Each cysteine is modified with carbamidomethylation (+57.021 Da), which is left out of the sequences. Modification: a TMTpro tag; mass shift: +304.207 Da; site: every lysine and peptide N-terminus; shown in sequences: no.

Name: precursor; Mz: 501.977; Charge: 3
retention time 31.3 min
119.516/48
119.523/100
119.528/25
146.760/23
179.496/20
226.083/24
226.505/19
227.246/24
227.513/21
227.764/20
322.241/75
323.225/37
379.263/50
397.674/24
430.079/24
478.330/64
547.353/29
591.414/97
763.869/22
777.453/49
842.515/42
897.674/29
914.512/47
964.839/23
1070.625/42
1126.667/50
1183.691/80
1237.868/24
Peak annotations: 777.453: z4, 914.512: z5 +H, 1126.667: z7 +VL, 379.263: c1 +G, 478.330: c2 +V, 591.414: c3 +L, 842.515: c5 +HN, 1070.625: c7 +EV
Suggested sequence: GVLHNEVK
Chance of being right: 95%
Molecular formula: C55[13C]14H116N14[15N]4O18 | Cleavages seen: 6 of 7 | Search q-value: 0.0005 | Protein match: Proteoglycan 4 (PRG4, Q92954) | Position in protein: 1331-1338 | Protein's organism: Homo sapiens | Residues the ladder does not order: E6-V7

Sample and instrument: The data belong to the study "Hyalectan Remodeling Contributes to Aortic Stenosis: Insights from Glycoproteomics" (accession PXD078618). Biological source: Homo sapiens. Sample conditions: material: aortic valve leaflet; extract: guanidine HCl extract, glycopeptide enriched (HILIC-Z); multiplexed groups: control valve, noncalcified and calcified regions of diseased valve, pooled reference. Digestion: trypsin. Note that the data were acquired on Orbitrap Ascend with EThcD fragmentation.